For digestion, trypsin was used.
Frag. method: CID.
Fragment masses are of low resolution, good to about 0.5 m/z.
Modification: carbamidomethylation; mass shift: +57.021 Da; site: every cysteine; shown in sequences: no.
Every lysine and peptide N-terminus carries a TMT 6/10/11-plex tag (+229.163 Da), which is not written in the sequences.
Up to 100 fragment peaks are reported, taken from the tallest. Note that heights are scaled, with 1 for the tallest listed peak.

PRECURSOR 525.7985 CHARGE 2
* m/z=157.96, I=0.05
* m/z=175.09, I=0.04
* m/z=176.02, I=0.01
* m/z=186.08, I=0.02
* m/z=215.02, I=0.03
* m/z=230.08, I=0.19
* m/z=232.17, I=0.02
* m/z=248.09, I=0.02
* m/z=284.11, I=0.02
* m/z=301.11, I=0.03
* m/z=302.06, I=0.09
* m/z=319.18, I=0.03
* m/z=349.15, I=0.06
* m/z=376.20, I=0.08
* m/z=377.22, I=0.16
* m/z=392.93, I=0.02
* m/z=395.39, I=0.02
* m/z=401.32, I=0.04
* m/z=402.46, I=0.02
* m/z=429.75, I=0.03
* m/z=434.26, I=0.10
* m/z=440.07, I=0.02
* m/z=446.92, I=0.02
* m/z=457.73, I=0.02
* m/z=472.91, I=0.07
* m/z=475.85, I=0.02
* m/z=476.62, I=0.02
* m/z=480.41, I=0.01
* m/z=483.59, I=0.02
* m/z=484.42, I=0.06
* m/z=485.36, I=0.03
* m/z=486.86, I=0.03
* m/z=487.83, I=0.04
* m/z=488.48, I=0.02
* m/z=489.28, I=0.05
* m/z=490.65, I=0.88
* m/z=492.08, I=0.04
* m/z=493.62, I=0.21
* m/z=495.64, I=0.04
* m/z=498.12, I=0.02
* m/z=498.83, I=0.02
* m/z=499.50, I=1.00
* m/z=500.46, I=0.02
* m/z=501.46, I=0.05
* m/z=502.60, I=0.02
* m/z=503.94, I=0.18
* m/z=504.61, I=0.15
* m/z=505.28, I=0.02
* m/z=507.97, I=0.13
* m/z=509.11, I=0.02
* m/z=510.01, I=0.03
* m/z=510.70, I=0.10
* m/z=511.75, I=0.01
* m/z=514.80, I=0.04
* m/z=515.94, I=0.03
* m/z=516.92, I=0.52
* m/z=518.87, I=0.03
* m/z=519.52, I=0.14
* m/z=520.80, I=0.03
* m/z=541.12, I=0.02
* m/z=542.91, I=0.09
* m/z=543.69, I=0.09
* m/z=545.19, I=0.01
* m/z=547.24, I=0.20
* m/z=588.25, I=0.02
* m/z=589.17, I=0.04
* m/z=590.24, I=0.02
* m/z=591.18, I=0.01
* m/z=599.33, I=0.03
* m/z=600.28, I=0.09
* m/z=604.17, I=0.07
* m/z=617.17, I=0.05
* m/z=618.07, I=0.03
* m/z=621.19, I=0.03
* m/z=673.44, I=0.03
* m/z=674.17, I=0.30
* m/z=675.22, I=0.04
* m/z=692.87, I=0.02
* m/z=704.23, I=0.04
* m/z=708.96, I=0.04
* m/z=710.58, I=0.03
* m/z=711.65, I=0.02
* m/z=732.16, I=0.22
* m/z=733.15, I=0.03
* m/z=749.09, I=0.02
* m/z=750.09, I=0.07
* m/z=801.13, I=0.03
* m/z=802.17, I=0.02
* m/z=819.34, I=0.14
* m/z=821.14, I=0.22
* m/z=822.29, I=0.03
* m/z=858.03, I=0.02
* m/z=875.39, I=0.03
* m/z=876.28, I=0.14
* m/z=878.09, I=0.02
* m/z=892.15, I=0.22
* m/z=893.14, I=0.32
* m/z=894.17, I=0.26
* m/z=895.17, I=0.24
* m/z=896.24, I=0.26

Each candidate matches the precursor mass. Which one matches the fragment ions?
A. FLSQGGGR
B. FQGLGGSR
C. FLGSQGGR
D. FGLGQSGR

Chosen: D (FGLGQSGR). b and y ions matched to peaks: 7 for A, 10 for B, 9 for C and 14 for D.

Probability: 99%
Annotated peaks: 516.92 is precursor-H2O++, 674.17 is y7, 732.16 is b5, 547.24 is b3, 503.94 is y5, 377.22 is b1, 876.28 is b7, 819.34 is b6, 434.26 is b2, 600.28 is y6-NH3, 302.06 is y3-NH3, 604.17 is b4, 349.15 is a1, 617.17 is y6, 157.96 is y1-NH3, 675.22 is y7 isotope, 175.09 is y1, 301.11 is y3-H2O, 618.07 is y6 isotope, 733.15 is b5 isotope, 319.18 is y3